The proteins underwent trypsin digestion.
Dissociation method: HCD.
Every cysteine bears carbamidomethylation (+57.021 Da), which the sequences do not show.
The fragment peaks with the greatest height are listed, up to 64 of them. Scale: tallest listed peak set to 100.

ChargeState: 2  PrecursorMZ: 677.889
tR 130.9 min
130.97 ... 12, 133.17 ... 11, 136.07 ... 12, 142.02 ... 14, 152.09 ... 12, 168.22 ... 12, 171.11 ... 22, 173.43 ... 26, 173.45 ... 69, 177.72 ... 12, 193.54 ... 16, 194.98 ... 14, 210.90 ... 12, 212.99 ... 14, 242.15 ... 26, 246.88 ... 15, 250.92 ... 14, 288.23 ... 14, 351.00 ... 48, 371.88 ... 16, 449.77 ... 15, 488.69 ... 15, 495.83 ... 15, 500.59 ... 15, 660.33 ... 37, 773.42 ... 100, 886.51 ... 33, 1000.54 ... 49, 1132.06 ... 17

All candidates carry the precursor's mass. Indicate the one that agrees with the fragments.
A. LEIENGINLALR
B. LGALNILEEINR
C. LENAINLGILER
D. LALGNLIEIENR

B = LGALNILEEINR.

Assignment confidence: 99%
What each peak is: b2 = 171.11, b3 = 242.15, y5 = 660.33, y6 = 773.42, y7 = 886.51, y8 = 1000.54